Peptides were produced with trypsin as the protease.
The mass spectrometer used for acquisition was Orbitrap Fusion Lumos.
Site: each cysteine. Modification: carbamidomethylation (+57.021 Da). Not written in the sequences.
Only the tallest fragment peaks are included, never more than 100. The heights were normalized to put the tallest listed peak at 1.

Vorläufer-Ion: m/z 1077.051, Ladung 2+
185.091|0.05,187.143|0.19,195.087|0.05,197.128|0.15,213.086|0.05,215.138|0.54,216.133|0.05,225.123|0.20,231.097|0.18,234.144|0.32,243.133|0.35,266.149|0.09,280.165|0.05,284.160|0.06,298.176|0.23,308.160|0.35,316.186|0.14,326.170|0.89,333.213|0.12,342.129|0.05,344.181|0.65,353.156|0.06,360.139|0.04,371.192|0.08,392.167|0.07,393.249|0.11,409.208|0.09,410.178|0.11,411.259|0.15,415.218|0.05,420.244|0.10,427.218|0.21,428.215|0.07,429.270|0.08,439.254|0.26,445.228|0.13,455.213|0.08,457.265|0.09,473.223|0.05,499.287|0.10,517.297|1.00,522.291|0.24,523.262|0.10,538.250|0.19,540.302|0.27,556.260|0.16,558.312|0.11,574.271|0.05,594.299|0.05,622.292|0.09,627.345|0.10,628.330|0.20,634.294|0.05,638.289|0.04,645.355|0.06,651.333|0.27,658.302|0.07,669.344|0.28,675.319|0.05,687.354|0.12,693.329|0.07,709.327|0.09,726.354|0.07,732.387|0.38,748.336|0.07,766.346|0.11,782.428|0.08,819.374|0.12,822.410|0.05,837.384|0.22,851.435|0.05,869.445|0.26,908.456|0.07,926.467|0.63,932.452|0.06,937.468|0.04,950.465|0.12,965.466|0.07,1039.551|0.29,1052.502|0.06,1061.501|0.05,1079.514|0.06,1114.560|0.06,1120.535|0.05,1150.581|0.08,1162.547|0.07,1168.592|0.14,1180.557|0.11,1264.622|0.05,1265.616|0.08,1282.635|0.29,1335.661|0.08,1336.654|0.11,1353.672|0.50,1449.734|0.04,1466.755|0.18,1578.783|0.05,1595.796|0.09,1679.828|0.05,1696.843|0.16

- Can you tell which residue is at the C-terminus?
  Lysine, symbol K.

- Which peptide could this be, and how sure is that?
  ELTITEIANEIGHSQPSVSK [0.99]

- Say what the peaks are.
  517.297,y5
326.170,b3-18
344.181,b3
926.467,y9
215.138,a2
1353.672,y13
732.387,y7
243.133,b2
234.144,y2
1039.551,y10
1282.635,y12
669.344,b6-18
540.302,b5-18
869.445,y8
439.254,b4-18
225.123,b2-18
628.330,y6-17
1466.755,y14
231.097,internal TE
1696.843,y16
316.186,a3
1168.592,y11
445.228,internal TITE
687.354,b6
333.213,y3
558.312,b5
1336.654,y13-17
410.178,internal GHSQ
627.345,y6-18
420.244,y4
499.287,y5-18
266.149,internal PSV-18
1595.796,y15
457.265,b4
1335.661,y13-18
429.270,a4
1265.616,y12-17
782.428,b7-18
371.192,internal PSVS
1150.581,y11-18
428.215,internal EIAN
908.456,y9-18
284.160,internal PSV
353.156,internal HSQ
645.355,y6
1114.560,b10
185.091,internal PS
213.086,internal TE-18
216.133,y2-18
195.087,internal GH
1679.828,y16-17
1264.622,y12-18
415.218,internal TEIA
1578.783,y15-17
851.435,y8-18
1449.734,y14-17